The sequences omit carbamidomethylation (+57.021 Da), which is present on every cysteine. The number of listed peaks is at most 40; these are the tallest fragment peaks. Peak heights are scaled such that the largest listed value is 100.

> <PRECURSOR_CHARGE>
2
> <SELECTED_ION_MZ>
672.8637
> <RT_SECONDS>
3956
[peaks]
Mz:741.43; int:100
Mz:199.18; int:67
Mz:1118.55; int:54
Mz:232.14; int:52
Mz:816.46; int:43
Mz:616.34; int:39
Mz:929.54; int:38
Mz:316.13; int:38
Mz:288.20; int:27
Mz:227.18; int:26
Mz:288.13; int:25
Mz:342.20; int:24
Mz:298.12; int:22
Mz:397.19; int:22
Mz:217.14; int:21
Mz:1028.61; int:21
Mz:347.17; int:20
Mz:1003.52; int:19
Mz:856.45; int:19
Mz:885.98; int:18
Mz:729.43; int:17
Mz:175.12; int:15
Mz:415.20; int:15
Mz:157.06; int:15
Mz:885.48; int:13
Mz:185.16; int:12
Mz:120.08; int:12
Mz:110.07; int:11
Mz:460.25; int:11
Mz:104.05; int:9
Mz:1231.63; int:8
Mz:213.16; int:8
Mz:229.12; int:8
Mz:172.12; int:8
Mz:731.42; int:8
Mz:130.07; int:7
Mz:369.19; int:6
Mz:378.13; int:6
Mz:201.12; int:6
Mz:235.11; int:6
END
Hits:
* ILDFDPLQDIR | 99%
Molecular formula: C61H97N15O19 | Theoretical neutral mass: 1343.7085 Da | Intensity explained: 44% | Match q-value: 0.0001 | Taxon: Photorhabdus laumondii | Measured neutral mass: 1343.713 Da
Annotation:
| m/z | ion |
|---|---|
| 741.43 | y6 |
| 199.18 | a2 |
| 1118.55 | y9 |
| 288.20 | y2 |
| 227.18 | b2 |
| 342.20 | b3 |
| 1003.52 | y8 |
| 856.45 | y7 |
| 175.12 | y1 |
| 120.08 | F immonium |
| 1231.63 | y10 |
| 229.12 | int(LD) |
| 378.13 | int(DFD) |
| 201.12 | int(LD-CO) |

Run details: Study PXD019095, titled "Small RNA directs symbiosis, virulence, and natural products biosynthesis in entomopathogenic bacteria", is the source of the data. The sample was prepared from Photorhabdus laumondii. Proteins were cut into peptides with trypsin. The measurements were made on Q Exactive.